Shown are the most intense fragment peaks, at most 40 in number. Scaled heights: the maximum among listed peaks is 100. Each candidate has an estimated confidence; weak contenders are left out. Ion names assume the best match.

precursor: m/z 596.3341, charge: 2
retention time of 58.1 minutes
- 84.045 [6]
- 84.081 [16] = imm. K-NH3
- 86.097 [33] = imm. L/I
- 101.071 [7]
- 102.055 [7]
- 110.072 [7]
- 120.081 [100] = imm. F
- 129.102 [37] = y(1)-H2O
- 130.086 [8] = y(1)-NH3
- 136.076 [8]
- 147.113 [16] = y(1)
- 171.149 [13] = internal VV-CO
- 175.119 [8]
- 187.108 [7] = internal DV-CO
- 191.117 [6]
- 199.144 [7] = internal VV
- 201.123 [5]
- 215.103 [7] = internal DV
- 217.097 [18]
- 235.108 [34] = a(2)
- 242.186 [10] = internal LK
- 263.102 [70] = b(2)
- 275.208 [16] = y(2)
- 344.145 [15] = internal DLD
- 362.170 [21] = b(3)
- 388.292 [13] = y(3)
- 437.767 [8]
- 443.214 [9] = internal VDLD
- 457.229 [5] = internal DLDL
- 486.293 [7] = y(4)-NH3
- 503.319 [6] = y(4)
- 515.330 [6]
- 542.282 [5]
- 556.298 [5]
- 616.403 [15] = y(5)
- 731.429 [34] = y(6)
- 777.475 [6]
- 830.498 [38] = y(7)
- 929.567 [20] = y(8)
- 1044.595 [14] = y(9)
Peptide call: FDVVDLDLKK
Confidence: 0.99
Other contenders: none close
Elemental formula: C55H90N12O17; Calculated monoisotopic mass: 1190.6547 Da; Cleavages seen: 9 of 9; Source protein: Large ribosomal subunit protein uL4 (rplD, Q1D774)

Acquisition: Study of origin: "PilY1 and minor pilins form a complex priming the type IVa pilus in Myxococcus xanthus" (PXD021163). Species: Myxococcus xanthus DK 1622. The sample: strain: DK1622 derivative. Protease for the digest: trypsin. The mass spectrometer used for acquisition was Q Exactive.